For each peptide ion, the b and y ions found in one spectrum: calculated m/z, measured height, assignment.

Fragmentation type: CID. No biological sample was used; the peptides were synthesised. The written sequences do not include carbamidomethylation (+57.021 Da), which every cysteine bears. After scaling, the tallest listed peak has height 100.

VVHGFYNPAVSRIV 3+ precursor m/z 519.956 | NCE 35
<peaks>
287.190[2] <y5++>
371.235[35] <y7++>
387.271[10] <y3>
409.203[4] <b7++>
457.730[33] <b8++>
474.303[31] <y4>
493.248[100] <b9++>
542.782[33] <b10++>
573.372[81] <y5>
586.298[6] <b11++>
644.409[6] <y6>
664.349[13] <b12++>
720.891[33] <b13++>
741.462[6] <y7>
817.399[17] <b7>
985.489[4] <b9>
</peaks>

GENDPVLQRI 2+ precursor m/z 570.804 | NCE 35
<peaks>
187.071[5] <b2>
288.203[16] <y2>
301.114[3] <b3>
416.141[68] <b4>
420.751[1] <y7++>
477.772[29] <y8++>
505.257[32] <b9++>
513.194[4] <b5>
529.346[33] <y4>
542.293[3] <y9++>
612.262[21] <b6>
628.414[4] <y5>
725.467[100] <y6>
840.494[13] <y7>
853.405[11] <b8>
954.537[8] <y8>
</peaks>

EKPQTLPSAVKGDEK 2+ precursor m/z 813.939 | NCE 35
<peaks>
258.145[6] <b2>
276.155[5] <y2>
448.204[6] <y4>
576.299[6] <y5>
675.367[3] <y6>
676.364[14] <b13++>
685.370[100] <y13++>
697.388[11] <b6>
740.886[18] <b14++>
833.436[3] <y8>
930.489[61] <y9>
952.510[2] <b9>
1043.573[8] <y10>
1144.621[6] <y11>
1179.673[3] <b11>
1351.722[11] <b13>
1369.732[12] <y13>
</peaks>

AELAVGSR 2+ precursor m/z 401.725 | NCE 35
<peaks>
201.087[59] <b2>
262.151[5] <y2>
301.685[20] <y6++>
314.171[34] <b3>
319.172[76] <y3>
366.206[2] <y7++>
385.208[46] <b4>
418.241[61] <y4>
484.277[49] <b5>
489.278[63] <y5>
541.298[5] <b6>
602.362[100] <y6>
</peaks>

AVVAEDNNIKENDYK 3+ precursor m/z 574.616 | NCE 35
<peaks>
171.113[3] <b2>
270.181[4] <b3>
310.176[3] <y2>
341.218[2] <b4>
470.261[1] <b5>
626.794[5] <y10++>
691.315[9] <y11++>
706.836[2] <b13++>
726.834[43] <y12++>
776.368[100] <y13++>
</peaks>

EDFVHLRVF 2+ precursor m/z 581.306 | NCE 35
<peaks>
245.077[9] <b2>
265.155[5] <y2>
336.203[40] <y5++>
385.737[10] <y6++>
392.145[16] <b3>
421.256[38] <y3>
449.233[27] <b7++>
459.271[55] <y7++>
491.214[8] <b4>
498.767[55] <b8++>
516.785[21] <y8++>
534.340[51] <y4>
628.273[18] <b5>
671.399[100] <y5>
741.357[18] <b6>
770.467[20] <y6>
897.458[10] <b7>
917.536[5] <y7>
996.526[2] <b8>
</peaks>

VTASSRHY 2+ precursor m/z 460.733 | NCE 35
<peaks>
182.081[12] <y1>
201.123[25] <b2>
319.140[9] <y2>
325.156[4] <y5++>
359.193[4] <b4>
360.675[82] <y6++>
370.196[40] <b7++>
411.199[93] <y7++>
446.225[10] <b5>
475.241[5] <y3>
562.273[20] <y4>
602.326[9] <b6>
649.305[40] <y5>
720.342[100] <y6>
739.385[21] <b7>
821.390[10] <y7>
</peaks>

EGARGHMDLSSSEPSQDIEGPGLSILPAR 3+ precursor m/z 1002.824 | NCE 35
<peaks>
328.708[2] <y6++>
343.209[25] <y3>
370.169[2] <b7++>
385.250[3] <y7++>
414.210[3] <b4>
427.682[12] <b8++>
456.293[21] <y4>
471.231[2] <b5>
484.224[6] <b9++>
490.798[4] <y10++>
527.740[6] <b10++>
555.319[1] <y11++>
569.377[9] <y5>
571.256[3] <b11++>
608.290[8] <b6>
611.861[4] <y12++>
614.772[3] <b12++>
656.409[51] <y6>
669.375[4] <y13++>
679.294[16] <b13++>
727.820[11] <b14++>
733.404[4] <y14++>
739.330[10] <b7>
769.493[12] <y7>
771.336[9] <b15++>
776.920[5] <y15++>
825.446[96] <y16++>
826.515[41] <y8>
835.365[17] <b16++>
854.357[32] <b8>
889.968[7] <y17++>
892.879[68] <b17++>
923.567[50] <y9>
933.484[11] <y18++>
949.421[77] <b18++>
967.441[37] <b9>
977.000[23] <y19++>
980.589[100] <y10>
1042.453[53] <b20++>
1054.474[10] <b10>
1077.058[22] <y21++>
1090.979[5] <b21++>
1109.631[61] <y11>
1119.490[13] <b22++>
1141.505[11] <b11>
1176.032[38] <b23++>
1200.092[6] <y23++>
1219.548[16] <b24++>
1222.715[21] <y12>
1228.537[10] <b12>
1268.621[13] <y24++>
1276.090[16] <b25++>
1332.632[67] <b26++>
1337.742[16] <y13>
1357.580[56] <b13>
1375.182[1] <y26++>
1381.159[5] <b27++>
1410.701[2] <y27++>
1416.677[9] <b28++>
1439.212[1] <y28++>
1465.801[3] <y14>
1541.665[3] <b15>
1649.886[16] <y16>
1778.928[1] <y17>
</peaks>

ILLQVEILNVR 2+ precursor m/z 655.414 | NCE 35
<peaks>
227.175[17] <b2>
274.187[9] <y2>
340.259[9] <b3>
388.230[59] <y3>
468.318[15] <b4>
485.788[6] <y8++>
501.314[48] <y4>
542.330[69] <y9++>
567.386[34] <b5>
598.872[5] <y10++>
614.398[33] <y5>
696.429[22] <b6>
743.441[100] <y6>
809.513[30] <b7>
842.509[78] <y7>
922.597[34] <b8>
970.568[42] <y8>
1036.640[7] <b9>
1083.652[34] <y9>
1135.708[9] <b10>
1196.736[2] <y10>
</peaks>

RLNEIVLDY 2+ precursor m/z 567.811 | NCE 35
<peaks>
182.081[21] <y1>
297.108[56] <y2>
313.685[1] <b5++>
363.219[15] <b6++>
384.235[1] <b3>
410.192[37] <y3>
419.761[23] <b7++>
477.274[51] <b8++>
509.261[21] <y4>
513.278[5] <b4>
622.345[3] <y5>
626.362[39] <b5>
725.430[100] <b6>
838.515[87] <b7>
953.541[69] <b8>
</peaks>

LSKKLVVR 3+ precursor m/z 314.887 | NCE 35
<peaks>
175.119[4] <y1>
187.132[3] <y3++>
201.123[5] <b2>
229.160[2] <b4++>
243.674[7] <y4++>
274.187[24] <y2>
285.702[17] <b5++>
307.721[3] <y5++>
329.218[1] <b3>
335.237[4] <b6++>
371.769[25] <y6++>
373.256[21] <y3>
415.285[100] <y7++>
457.313[8] <b4>
486.340[8] <y4>
570.397[1] <b5>
614.435[5] <y5>
</peaks>

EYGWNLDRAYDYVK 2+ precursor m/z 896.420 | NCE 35
<peaks>
350.135[4] <b3>
409.245[55] <y3>
517.738[6] <b8++>
524.271[8] <y4>
536.214[2] <b4>
553.257[2] <b9++>
634.788[2] <b10++>
650.257[2] <b5>
687.335[6] <y5>
692.302[12] <b11++>
721.857[4] <y11++>
750.367[25] <y12++>
758.372[8] <y6>
773.833[14] <b12++>
823.368[8] <b13++>
831.899[61] <y13++>
878.368[31] <b7>
914.473[41] <y7>
1029.500[10] <y8>
1034.469[8] <b8>
1105.506[6] <b9>
1142.584[8] <y9>
1256.627[10] <y10>
1268.569[14] <b10>
1383.596[100] <b11>
1546.660[20] <b12>
1645.728[31] <b13>
</peaks>